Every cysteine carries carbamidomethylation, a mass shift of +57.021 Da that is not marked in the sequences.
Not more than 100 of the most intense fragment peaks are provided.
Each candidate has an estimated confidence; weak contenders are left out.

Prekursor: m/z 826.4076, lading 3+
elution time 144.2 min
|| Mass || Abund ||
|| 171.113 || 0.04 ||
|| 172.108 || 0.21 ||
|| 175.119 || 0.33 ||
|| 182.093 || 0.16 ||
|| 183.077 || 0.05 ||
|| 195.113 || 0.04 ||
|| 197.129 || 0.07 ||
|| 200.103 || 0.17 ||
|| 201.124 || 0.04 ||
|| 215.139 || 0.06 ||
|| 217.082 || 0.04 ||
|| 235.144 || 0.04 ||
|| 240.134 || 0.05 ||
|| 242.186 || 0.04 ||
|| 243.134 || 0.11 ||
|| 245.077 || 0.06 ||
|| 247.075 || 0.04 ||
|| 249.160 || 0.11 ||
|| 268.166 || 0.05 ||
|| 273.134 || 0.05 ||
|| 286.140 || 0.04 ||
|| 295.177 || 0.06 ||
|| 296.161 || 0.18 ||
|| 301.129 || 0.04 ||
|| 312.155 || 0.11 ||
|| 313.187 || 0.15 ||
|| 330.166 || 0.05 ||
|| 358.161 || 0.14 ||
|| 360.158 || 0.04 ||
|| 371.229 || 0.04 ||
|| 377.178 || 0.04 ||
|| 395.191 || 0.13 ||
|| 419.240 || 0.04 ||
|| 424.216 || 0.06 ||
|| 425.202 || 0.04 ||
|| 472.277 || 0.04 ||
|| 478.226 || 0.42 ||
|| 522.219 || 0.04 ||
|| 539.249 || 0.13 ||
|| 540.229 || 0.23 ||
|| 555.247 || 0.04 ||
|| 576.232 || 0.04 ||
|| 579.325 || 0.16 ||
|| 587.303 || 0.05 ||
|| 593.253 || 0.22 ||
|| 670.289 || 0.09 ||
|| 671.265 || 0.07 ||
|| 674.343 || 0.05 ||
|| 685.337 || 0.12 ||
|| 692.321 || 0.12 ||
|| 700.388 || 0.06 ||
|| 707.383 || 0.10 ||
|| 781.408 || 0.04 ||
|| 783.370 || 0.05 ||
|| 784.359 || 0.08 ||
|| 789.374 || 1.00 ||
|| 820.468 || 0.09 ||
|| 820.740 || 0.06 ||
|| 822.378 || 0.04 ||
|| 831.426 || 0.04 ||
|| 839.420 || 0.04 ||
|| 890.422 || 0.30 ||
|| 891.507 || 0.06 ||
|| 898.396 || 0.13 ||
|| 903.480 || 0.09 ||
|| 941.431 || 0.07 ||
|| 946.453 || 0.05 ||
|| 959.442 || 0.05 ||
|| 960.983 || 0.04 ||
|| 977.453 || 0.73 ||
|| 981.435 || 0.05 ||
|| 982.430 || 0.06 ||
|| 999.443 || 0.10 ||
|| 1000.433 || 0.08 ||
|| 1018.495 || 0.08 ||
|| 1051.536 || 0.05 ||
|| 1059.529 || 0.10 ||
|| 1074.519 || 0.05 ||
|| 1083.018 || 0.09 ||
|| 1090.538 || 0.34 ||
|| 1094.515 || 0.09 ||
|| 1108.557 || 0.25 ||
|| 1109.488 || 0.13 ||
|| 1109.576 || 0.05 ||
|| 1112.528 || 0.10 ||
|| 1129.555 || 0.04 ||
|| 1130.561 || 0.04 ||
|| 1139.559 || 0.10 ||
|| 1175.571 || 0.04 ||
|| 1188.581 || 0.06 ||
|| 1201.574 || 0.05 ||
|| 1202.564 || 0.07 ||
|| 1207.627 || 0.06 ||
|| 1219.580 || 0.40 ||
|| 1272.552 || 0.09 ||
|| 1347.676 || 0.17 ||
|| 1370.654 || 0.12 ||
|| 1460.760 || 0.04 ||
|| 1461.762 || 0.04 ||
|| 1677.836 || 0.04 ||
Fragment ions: 789.374 [y7], 977.453 [y9], 478.226 [y4], 1219.580 [y11], 1090.538 [y10], 175.119 [y1], 890.422 [y8], 540.229 [b5-NH3], 593.253 [y5], 172.108 [a2], 296.161 [b3-NH3], 1347.676 [y12], 200.103 [b2], 182.093 [b2-H2O], 313.187 [b3], 358.161 [int LED], 395.191 [y7^2], 898.396 [b8-H2O], 539.249 [b5-H2O], 685.337 [b12-H2O^2], 692.321 [y6], 1370.654 [b12-NH3], 312.155 [int PVD], 243.134 [int LE], 1139.559 [y20^2], 1112.528 [b10-H2O], 999.443 [b9-H2O], 1083.018 [y19^2], 670.289 [b6-H2O], 1000.433 [b9-NH3], 1018.495 [y18^2], 784.359 [b7-NH3], 197.129 [int PV], 671.265 [b6-NH3], 1202.564 [y11-NH3], 245.077 [int ED], 295.177 [b3-H2O], 215.139 [int TL], 424.216 [b4-H2O], 820.740 [precursor-NH3^3], 1201.574 [y11-H2O], 674.343 [y12^2], 330.166 [int LDT], 183.077 [b2-NH3], 783.370 [b7-H2O], 959.442 [y9-H2O], 247.075 [int DM], 472.277 [int TLKE], 960.983 [y17^2], 1461.762 [y13 13C], 371.229 [int LKE], 201.124 [int IS], 286.140 [int STP], 781.408 [y14^2], 425.202 [b4-NH3], 360.158 [int DML], 217.082 [int DT], 576.232 [y5-NH3], 377.178 [y3], 1460.760 [y13], 242.186 [int LK]
ID: QALEDMLDTLKEISTPVDTSDR (very high)
Molecular formula: C103H173N27O41S
Theoretical neutral mass: 2476.2003 Da
Mass error: +0.3 ppm
Bonds covered: 17 of 21
Protein: T-complex protein 1 subunit gamma (cct3, A0A8P4GF24)
Species: Dicentrarchus labrax
Stretches of unproven order: Q1-A2, M6-D8, S20-D21

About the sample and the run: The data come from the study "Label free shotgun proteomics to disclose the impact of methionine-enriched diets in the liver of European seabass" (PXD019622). Sample source (organism): Dicentrarchus labrax. Experimental condition: material: liver; time: 85 days of feeding. Protein digestion was performed with trypsin. Tandem mass spectra were obtained on Q Exactive.